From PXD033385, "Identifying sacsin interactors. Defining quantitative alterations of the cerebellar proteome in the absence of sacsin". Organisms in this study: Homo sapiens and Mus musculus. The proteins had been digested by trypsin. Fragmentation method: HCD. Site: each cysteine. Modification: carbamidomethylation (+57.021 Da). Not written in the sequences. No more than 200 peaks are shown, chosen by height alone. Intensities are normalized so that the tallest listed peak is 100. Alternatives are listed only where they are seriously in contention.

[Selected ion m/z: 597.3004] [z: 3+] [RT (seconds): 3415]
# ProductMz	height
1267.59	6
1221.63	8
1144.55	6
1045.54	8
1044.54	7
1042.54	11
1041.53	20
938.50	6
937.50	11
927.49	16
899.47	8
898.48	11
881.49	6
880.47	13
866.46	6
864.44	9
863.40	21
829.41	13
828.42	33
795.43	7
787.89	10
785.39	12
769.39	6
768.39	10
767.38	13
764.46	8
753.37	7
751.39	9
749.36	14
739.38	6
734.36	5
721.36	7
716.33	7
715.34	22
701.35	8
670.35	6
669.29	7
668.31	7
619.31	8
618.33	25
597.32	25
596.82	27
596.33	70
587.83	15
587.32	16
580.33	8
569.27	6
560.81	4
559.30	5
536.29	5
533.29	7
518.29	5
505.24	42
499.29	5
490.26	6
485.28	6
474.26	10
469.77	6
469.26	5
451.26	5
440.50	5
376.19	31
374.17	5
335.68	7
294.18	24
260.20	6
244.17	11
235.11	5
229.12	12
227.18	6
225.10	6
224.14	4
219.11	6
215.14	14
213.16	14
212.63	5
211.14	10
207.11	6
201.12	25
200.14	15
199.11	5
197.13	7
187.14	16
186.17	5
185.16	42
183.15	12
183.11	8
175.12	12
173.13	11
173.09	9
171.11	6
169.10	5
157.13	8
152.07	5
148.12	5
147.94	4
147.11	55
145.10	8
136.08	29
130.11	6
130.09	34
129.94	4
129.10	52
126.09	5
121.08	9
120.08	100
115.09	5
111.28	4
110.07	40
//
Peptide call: NIDRSEIVNMLEGSGR - 99%
Modifications: none
Molecular formula: C72H124N24O27S
Calculated monoisotopic mass: 1788.8788 Da
Explained intensity: 18%
Cleavages seen: 7 of 15
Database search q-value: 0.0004
Source protein: Ankyrin-1 (Ank1, Q02357)
Fragment annotation: 175.12 y1, 376.19 y4, 505.24 y5, 749.36 y7, 863.40 y8, 715.34 b6, 828.42 b7, 927.49 b8, 1041.53 b9, 829.41 y15-H2O++, 569.27 b5-NH3, 200.14 a2, 374.17 int. MLE, 716.33 b6 isotope